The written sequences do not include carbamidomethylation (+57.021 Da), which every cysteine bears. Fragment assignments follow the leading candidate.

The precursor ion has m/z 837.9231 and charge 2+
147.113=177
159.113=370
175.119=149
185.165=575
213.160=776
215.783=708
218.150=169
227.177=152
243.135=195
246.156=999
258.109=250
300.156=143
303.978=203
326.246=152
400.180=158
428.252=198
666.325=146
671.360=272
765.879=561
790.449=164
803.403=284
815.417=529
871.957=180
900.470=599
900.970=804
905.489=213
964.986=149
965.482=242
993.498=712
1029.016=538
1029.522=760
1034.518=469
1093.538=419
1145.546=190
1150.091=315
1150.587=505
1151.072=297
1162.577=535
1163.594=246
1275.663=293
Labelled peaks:
- 147.113: y1
- 218.150: y2
- 790.449: y8
- 1034.518: y10
- 1162.577: y11
- 1275.663: y12
- 400.180: b5
- 1145.546: y11-NH3
Possible sequences: {"AAAGELQEDSGLMALAK": 0.90}
Molecular formula: C70H119N19O26S | Share of listed intensity explained: 15% | Bonds covered: 6 of 16 | Protein match: EF-hand domain-containing protein D1 (EFHD1, Q17QM6) | Residues: 155-171 | Neutral mass: 1673.832 Da | Order taken from the database: A1-E5, E8-D9, S10-L15

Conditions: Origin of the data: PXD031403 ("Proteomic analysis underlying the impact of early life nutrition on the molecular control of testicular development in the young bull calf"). In terms of species, the sample is from Bos taurus. Sample conditions: material: testes parenchyma. Proteolytic enzyme: trypsin. How were the spectra acquired? On Q Exactive, using HCD.